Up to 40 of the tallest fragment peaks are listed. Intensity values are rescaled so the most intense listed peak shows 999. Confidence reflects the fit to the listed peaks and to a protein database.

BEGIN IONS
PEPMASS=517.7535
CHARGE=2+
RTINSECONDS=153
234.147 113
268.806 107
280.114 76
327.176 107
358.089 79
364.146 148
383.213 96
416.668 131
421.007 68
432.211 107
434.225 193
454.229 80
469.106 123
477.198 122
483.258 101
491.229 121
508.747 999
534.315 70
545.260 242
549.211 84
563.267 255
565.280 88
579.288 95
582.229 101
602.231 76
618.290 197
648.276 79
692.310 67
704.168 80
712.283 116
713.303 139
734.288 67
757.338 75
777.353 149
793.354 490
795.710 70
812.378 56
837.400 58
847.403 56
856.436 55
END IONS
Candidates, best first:
* QLTEEEASK (secure)
Chemical formula: C42H71N11O19
Explained intensity: 47%
Backbone bonds with an ion: 5 of 8
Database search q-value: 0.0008
Source protein: PpiC-type peptidyl-prolyl cis-trans isomerase (Cthe_0555, A3DCW2)
Residues: 47-55
Fragment annotation: 234.15 is y2; 434.23 is y4; 454.23 is b4-H2O; 508.75 is prec-H2O++; 545.26 is y5-H2O; 563.27 is y5; 692.31 is y6; 713.30 is b6-NH3; 793.35 is y7

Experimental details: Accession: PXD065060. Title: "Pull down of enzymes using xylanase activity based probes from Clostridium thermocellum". The sample was obtained from Acetivibrio thermocellus DSM 2360. Conditions of this sample: strain: DSM 2360; material: secretome; medium: MTC medium with cellobiose. Proteins were digested with trypsin. The instrument was timsTOF HT.